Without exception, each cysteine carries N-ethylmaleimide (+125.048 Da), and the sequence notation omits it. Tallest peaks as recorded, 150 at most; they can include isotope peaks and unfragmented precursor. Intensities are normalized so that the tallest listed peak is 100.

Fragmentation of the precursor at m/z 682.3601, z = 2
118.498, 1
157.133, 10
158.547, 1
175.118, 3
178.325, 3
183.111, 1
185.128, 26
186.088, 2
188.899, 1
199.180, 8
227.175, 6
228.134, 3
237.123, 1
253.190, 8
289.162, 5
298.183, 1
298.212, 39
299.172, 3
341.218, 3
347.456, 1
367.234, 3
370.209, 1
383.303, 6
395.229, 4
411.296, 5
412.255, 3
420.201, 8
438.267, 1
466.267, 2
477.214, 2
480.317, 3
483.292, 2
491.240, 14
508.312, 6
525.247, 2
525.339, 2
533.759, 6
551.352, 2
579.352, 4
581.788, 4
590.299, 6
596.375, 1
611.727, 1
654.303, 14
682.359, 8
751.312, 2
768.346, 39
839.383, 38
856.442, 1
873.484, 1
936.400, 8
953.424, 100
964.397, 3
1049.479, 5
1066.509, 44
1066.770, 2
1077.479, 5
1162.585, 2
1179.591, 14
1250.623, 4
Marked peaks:
y1 +R 175.118
y2 +N 289.162
y3 +M 420.201
y4 +A 491.240
y5 +Y 654.303
y6 +N 768.346
y7 +A 839.383
y8 +N 953.424
y8(2+) 477.214
y9 +L 1066.509
y9(2+) 533.759
y10 +L 1179.591
y10(2+) 590.299
y11 +A 1250.623
b2 +LA 185.128
b3 +L 298.212
b4 +L 411.296
b5 +N 525.339
b6 +A 596.375
b8 +NY 873.484
y6-NH3 751.312
y8-NH3 936.400
y9-NH3 1049.479
y9-NH3(2+) 525.247
y10-NH3(2+) 581.788
b5-NH3 508.312
b6-NH3 579.352
a2 157.133
a4 383.303
precursor(2+) 682.359
NA internal 186.088
LL-CO internal 199.180
LL internal 227.175
LN internal 228.134
LNA internal 299.172
LLN internal 341.218
ALLN internal 412.255
Proposed peptides:
1) LALLNANYAMNR (near certain, 99%)
Error: -1.6 ppm; Matched intensity: 90%; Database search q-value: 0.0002; Neutral mass: 1362.706 Da; Order not shown by the fragments: none

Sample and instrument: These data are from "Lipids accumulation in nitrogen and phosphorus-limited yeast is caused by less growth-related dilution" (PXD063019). Species in the dataset: Yarrowia lipolytica and Rhodotorula toruloides. Conditions of this sample: strain: IFO0880; material: cells; method: label-free data-dependent acquisition, Orbitrap Fusion Lumos. Cleavage enzyme: trypsin. Fragmentation | HCD.